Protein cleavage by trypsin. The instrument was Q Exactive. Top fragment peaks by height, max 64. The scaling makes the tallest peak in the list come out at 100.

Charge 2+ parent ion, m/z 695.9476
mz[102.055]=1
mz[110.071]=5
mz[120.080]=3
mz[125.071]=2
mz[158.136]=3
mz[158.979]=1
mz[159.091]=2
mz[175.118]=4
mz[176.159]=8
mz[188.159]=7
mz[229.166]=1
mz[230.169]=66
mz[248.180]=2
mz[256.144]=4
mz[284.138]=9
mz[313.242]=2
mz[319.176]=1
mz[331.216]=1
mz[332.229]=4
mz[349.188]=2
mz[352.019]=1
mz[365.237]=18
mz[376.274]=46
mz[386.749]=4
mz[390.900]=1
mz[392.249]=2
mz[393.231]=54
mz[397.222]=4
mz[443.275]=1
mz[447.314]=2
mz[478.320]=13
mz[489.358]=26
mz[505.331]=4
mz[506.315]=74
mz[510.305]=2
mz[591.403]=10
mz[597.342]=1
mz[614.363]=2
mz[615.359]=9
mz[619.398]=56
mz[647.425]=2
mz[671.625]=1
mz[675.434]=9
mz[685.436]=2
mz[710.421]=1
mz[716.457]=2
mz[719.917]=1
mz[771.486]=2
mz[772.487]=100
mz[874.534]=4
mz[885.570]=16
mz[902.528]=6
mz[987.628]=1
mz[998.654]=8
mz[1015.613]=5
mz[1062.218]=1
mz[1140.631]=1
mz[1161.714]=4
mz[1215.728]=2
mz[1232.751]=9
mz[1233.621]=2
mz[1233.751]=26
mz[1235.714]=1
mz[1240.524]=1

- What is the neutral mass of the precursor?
  Computed: 1389.881 Da. Method: (m/z − 1.00728) × 2.

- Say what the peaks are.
  376.27 -> y1, 489.36 -> y2, 675.43 -> y3, 772.49 -> y4, 386.75 -> y4^2, 885.57 -> y5, 998.65 -> y6, 393.23 -> b1, 506.32 -> b2, 619.40 -> b3, 716.46 -> b4, 902.53 -> b5, 1015.61 -> b6, 365.24 -> a1, 478.32 -> a2, 591.40 -> a3, 874.53 -> a5, 256.14 -> internal-PW-CO, 284.14 -> internal-PW, 397.22 -> internal-LPW, 510.31 -> internal-LLPW, 159.09 -> immonium W, 230.17 -> cleaved tag

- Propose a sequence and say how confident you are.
  [TMT6plex]-YLLPWIK[TMT6plex] - confident

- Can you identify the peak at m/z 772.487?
  m/z 772.487: y4, the last 4 residues (PWIK), charge 1+.